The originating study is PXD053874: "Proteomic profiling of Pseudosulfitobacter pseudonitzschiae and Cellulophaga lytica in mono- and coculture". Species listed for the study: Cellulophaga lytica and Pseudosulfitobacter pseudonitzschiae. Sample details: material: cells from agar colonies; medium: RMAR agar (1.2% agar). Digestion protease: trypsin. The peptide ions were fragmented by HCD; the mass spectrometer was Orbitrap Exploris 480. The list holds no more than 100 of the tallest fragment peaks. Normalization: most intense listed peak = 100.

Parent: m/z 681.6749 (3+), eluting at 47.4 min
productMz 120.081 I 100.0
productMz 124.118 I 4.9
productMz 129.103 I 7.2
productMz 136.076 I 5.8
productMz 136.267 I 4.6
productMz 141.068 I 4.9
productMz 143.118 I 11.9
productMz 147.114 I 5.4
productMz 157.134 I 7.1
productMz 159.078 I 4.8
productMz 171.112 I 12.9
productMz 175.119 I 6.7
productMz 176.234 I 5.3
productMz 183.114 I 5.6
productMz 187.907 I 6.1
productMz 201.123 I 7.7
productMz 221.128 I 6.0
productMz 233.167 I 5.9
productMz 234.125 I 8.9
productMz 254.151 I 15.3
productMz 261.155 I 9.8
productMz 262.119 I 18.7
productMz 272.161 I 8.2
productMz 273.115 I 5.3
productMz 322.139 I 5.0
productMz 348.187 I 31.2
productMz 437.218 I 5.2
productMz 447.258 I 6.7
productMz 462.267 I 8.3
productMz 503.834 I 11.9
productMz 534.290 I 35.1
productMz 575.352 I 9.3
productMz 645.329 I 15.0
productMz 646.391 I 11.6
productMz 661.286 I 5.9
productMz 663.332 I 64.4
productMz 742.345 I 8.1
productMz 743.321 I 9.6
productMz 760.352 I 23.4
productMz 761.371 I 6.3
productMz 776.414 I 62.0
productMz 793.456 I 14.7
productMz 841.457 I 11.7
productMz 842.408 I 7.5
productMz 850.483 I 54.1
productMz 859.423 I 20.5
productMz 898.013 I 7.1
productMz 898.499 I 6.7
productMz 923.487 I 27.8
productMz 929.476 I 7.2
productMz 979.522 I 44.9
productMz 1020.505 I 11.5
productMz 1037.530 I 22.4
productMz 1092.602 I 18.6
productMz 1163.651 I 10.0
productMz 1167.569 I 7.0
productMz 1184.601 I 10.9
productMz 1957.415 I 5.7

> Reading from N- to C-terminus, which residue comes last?
Lysine, K.

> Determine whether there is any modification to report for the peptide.
No reportable modification.

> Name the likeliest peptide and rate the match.
- VANSTSAEVFNFLESVSNK - near certain

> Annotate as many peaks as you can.
* 120.08 = Imm-F
* 129.10 = y(1)-H2O
* 141.07 = internal SA-H2O
* 143.12 = a(2)
* 147.11 = y(1)
* 159.08 = internal SA
* 171.11 = b(2)
* 234.13 = internal FN-CO
* 261.16 = y(2)
* 262.12 = internal FN
* 348.19 = y(3)
* 447.26 = y(4)
* 534.29 = y(5)
* 645.33 = y(6)-H2O
* 663.33 = y(6)
* 742.35 = b(8)-H2O
* 743.32 = b(8)-NH3
* 760.35 = b(8)
* 776.41 = y(7)
* 859.42 = b(9)
* 923.49 = y(8)
* 1020.51 = y(9)-NH3
* 1037.53 = y(9)
* 1167.57 = y(10)-NH3
* 1184.60 = y(10)

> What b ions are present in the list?
b2, b8 and b9.

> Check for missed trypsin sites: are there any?
No, none.

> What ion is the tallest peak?
m/z 120.081: Imm-F, the immonium ion of phenylalanine.

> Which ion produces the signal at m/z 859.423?
Peak m/z 859.423 -> b(9): the first 9 residues (VANSTSAEV), charge 1+.